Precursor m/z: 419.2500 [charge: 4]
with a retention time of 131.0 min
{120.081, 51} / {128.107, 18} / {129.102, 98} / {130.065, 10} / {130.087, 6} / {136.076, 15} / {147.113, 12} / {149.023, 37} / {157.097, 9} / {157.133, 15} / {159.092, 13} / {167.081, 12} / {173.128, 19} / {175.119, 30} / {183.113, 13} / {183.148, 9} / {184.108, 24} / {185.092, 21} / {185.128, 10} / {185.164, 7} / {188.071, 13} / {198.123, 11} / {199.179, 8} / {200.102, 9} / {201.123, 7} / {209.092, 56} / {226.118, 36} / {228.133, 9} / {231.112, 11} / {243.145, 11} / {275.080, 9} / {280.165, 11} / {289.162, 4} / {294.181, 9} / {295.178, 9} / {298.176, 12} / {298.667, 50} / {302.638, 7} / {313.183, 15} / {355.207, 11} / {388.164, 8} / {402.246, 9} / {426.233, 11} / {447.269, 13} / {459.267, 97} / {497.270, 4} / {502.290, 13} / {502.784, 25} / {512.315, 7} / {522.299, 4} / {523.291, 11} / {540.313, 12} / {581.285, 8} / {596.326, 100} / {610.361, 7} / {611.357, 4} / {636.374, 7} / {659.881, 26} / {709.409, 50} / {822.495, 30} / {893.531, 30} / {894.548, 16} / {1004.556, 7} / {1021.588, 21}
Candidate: LNKPSIQALIHGLNR (confidence 99%)
Mods: none; Formula: C74H128N24O20; Calculated mass: 1672.9737 Da; Share of listed intensity explained: 57%; Protein: 26S proteasome non-ATPase regulatory subunit 14 (PSMD14, O00487); Protein's organism: Homo sapiens; Observed mass: 1672.971 Da; Order taken from the database: L1-N2
Matched peaks:
internal PS-CO	157.097
internal AL-CO	157.133
internal PS-H2O	167.081
internal SI-CO	173.128
y1+	175.119
internal SI-H2O	183.113
internal PS	185.092
internal AL	185.128
internal QA	200.102
internal SI	201.123
b2+	228.133
internal NK	243.145
internal PSI-H2O	280.165
y2+	289.162
internal PSI	298.176
y5++	298.667
y6++	355.207
y3+	402.246
internal PSIQ	426.233
y8++	447.269
y4+	459.267
internal PSIQA	497.270
y9-NH3++	502.784
a5+	512.315
b5-H2O+	522.299
b5-NH3+	523.291
b5+	540.313
y5+	596.326
y11++	611.357
b6-NH3+	636.374
y12++	659.881
y6+	709.409
y7+	822.495
y8+	893.531
y9-NH3+	1004.556
y9+	1021.588

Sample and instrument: The biological source of the sample is Homo sapiens. Sample details: strain: OVISE; material: cultured cells; genotype: ARID1A mutant with tet-inducible wild-type ARID1A; treatment: vehicle (DMSO); time: 96 h; medium: RPMI 1640 with 10% fetal calf serum. Fragmentation method: HCD.